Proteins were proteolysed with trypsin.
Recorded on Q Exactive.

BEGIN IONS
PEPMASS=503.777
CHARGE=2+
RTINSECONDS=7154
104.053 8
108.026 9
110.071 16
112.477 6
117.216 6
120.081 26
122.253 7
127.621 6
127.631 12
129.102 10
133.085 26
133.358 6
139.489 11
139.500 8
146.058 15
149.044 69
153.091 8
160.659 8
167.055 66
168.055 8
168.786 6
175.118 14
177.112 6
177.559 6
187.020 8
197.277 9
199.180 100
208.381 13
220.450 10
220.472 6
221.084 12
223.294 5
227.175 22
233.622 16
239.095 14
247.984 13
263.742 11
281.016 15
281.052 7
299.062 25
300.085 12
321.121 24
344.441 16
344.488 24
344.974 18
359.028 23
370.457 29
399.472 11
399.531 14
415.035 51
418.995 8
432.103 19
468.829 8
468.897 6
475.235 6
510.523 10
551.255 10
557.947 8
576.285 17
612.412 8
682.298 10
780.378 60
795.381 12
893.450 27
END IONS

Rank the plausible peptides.
ILGFTWNR
Posterior probability: 98%

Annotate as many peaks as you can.
199.18 [a2]; 780.38 [y6]; 893.45 [y7]; 120.08 [immonium F]; 227.18 [b2]; 576.29 [y4]; 175.12 [y1]; 475.24 [y3]